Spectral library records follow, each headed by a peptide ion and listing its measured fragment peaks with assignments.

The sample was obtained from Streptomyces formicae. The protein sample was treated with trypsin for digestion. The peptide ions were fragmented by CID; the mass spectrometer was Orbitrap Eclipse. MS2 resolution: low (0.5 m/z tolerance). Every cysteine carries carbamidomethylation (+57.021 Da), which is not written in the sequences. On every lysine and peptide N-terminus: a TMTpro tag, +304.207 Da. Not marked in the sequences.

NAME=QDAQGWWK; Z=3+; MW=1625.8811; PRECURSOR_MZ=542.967
MZ,rel_int %,annotation
159.01,10,immonium W
216.06,3,
244.10,5,
288.22,2,
310.17,2,
310.69,11,
319.22,19,y2^2+
374.08,3,
402.68,10,b5^2+
403.31,3,
412.24,19,y3^2+
412.83,4,
440.70,17,y4^2+
441.25,4,
451.35,96,y1
452.27,11,y1 M+1
473.26,3,
481.73,42,
482.29,12,
487.26,4,
490.79,15,
493.88,3,
494.29,2,
495.34,6,
495.79,98,b6^2+
496.29,32,
497.06,3,
498.05,4,
504.80,4,y5^2+
507.67,5,
515.58,3,
516.83,3,
524.38,4,
524.79,3,
525.14,3,
525.48,3,
526.39,2,
528.52,3,
530.30,5,b2-H2O
531.25,3,
533.76,4,
534.26,4,
537.07,3,
574.89,11,
580.30,3,
588.22,5,
588.84,76,b7^2+
589.41,18,
619.32,7,b3
636.61,2,
637.43,100,y2
638.41,21,y2 M+1
670.37,7,
733.36,2,
735.39,2,
735.80,4,
736.33,3,
747.46,21,b4
748.38,6,b4 M+1
804.42,36,b5
805.35,10,b5 M+1
880.48,2,y4
990.47,25,b6
991.48,8,b6 M+1
Assignment confidence: 0.99

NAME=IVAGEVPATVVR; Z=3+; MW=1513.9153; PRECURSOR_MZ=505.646
MZ,rel_int %,annotation
274.09,1,
312.64,4,
313.17,1,
321.62,53,y6^2+
322.18,19,
323.13,2,
371.23,6,y7^2+
371.72,1,
373.24,2,y3
373.67,1,
387.19,1,
387.77,20,b5^2+
392.17,1,
404.35,2,
423.35,5,
436.72,5,
437.25,100,b6^2+
437.76,27,
441.21,1,
445.18,2,
447.16,2,
451.21,2,
461.28,2,
464.27,3,y9^2+
470.29,1,
474.31,4,y4
477.29,1,
479.49,3,
484.75,3,
485.77,3,b7^2+
487.23,3,
490.85,5,y10-H2O^2+
496.72,8,
517.42,3,b2
545.31,2,
546.33,1,
548.34,3,
571.91,2,b9^2+
588.44,3,b3
612.28,2,
621.32,2,
624.36,2,
641.96,3,
642.37,99,y6
643.32,28,y6 M+1
644.06,1,
645.50,2,
671.14,1,
741.53,2,y7
773.42,1,
774.04,1,
774.49,42,b5
775.44,8,b5 M+1
873.54,24,b6
874.54,6,b6 M+1
Assignment confidence: 0.99

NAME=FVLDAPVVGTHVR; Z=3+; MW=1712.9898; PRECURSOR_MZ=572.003
MZ,rel_int %,annotation
229.10,8,
296.14,9,
332.68,9,
334.56,9,y6^2+
390.21,12,
390.70,9,
411.19,10,y3
415.16,9,
423.71,10,
424.26,12,
425.66,20,
426.21,9,
432.73,64,
433.21,70,y8^2+
433.75,20,
451.31,28,
452.28,17,
459.23,8,
468.26,39,y9^2+
468.71,34,
474.19,35,b6^2+
474.78,27,
475.35,10,
492.76,9,
497.26,17,
498.74,17,
512.14,16,y4
513.31,8,
520.23,23,
523.81,15,b7^2+
524.43,19,
525.93,8,y10^2+
528.22,27,
536.31,10,
537.32,70,
544.24,8,
551.40,53,b2
552.28,30,
554.20,28,
555.22,14,
556.86,9,
560.31,25,
563.27,41,
563.78,18,
566.33,20,parent-H2O^3+
569.27,8,y5
623.75,14,
664.35,9,b3
668.36,35,y6
669.36,24,
767.42,16,y7
768.46,12,
770.33,7,
770.89,18,b12^2+
779.52,55,b4
780.45,61,
781.41,14,
850.49,100,b5
851.46,74,
852.40,13,
864.47,36,y8
865.45,42,
866.40,8,
1047.59,8,
Assignment confidence: 0.99

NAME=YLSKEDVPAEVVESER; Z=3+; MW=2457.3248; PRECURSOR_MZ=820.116
MZ,rel_int %,annotation
391.19,4,y3
468.25,6,b1
550.97,3,b4^2+
581.33,5,b2
615.25,6,
615.93,4,
619.22,3,y5
668.36,3,b3
672.31,7,
672.97,100,b6^2+
708.37,6,
718.35,5,y6
722.44,43,b7^2+
722.97,8,
746.83,3,
767.39,14,
767.87,6,
774.97,3,
785.16,3,
802.31,4,
806.12,3,
810.89,4,
870.91,8,b10^2+
871.49,4,
896.29,3,
920.39,7,
921.02,5,
939.47,8,y14^2+
940.00,5,
970.03,5,b12^2+
970.52,4,
995.96,9,y15^2+
996.47,5,
1015.54,44,y9
1016.47,12,y9 M+1
1034.58,6,b13^2+
1035.17,6,
1078.14,4,b14^2+
1114.52,40,y10
1115.04,20,
1115.54,22,
1141.04,3,
1142.07,4,
1142.56,10,b15^2+
1143.16,9,
1149.08,6,
1149.58,48,
1150.08,38,
1150.60,29,
1151.06,51,
1151.55,59,
1152.07,60,
1152.57,50,
1153.04,16,
1165.12,5,
1166.60,3,
1187.59,4,
1188.69,6,
1229.59,8,y11
1283.72,3,
1358.60,3,y12
1443.77,3,b7
1481.70,4,
1483.73,3,
Assignment confidence: 0.99

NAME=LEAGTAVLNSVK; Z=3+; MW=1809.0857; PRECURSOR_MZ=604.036
MZ,rel_int %,annotation
367.29,2,
415.38,8,b6-H2O^2+
424.26,16,b6^2+
432.93,3,y5^2+
450.34,4,
451.35,70,y1
452.31,8,y1 M+1
473.80,31,b7^2+
474.36,7,
530.35,26,b8^2+
530.92,8,
543.74,3,
549.41,1,
550.45,20,y2
551.46,3,y2 M+1
554.30,1,
568.90,1,
569.32,2,
576.30,1,
586.34,2,
587.51,8,b9^2+
592.44,10,
594.82,2,
619.43,4,y3-H2O
621.90,15,b10-H2O^2+
622.48,6,
630.90,30,b10^2+
631.52,13,
637.45,7,y3
638.41,1,y3 M+1
657.88,1,
662.43,2,
662.92,2,
666.39,1,
670.90,1,
671.65,100,b11-H2O^2+
680.38,13,b11^2+
680.92,12,
733.47,5,y4-H2O
734.47,6,y4-NH3
735.45,1,y4-NH3 M+1
751.52,10,y4
752.48,3,y4 M+1
846.56,2,
847.55,8,b6
848.54,2,b6 M+1
864.57,2,
946.58,9,b7
947.60,3,b7 M+1
1059.68,3,b8
Assignment confidence: 0.99

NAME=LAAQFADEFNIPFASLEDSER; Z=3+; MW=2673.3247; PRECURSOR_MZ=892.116
MZ,rel_int %,annotation
316.14,1,
418.26,2,
451.37,1,
453.69,1,
489.33,1,
506.22,2,y4
511.32,2,
575.77,11,y10^2+
576.29,9,
576.86,3,
632.22,2,
632.85,1,
635.30,4,y5
636.26,1,y5 M+1
649.31,4,b9^2+
649.79,4,
650.27,2,
688.44,4,b4
689.55,1,b4 M+1
706.25,2,
706.71,3,b10^2+
707.26,2,
740.89,1,
744.47,2,
745.47,5,
748.44,3,y6
749.48,3,
753.87,1,
754.47,3,
762.87,51,y13^2+ or b11^2+
763.50,100,
770.38,5,
771.44,16,
835.43,8,y7 or b5
836.42,4,
857.00,1,
874.40,2,
906.44,6,
907.43,4,
920.88,2,
1021.51,2,
1022.46,1,
1053.42,1,
1132.47,2,
1133.47,2,
1150.50,53,y10 or b8
1151.50,48,
1152.53,13,
1263.62,2,y11
1264.55,2,
1297.64,1,
1298.60,1,
1378.65,2,
1411.64,2,
1412.64,2,
1524.73,8,y13 or b11
1525.78,9,
1526.73,3,
Assignment confidence: 0.99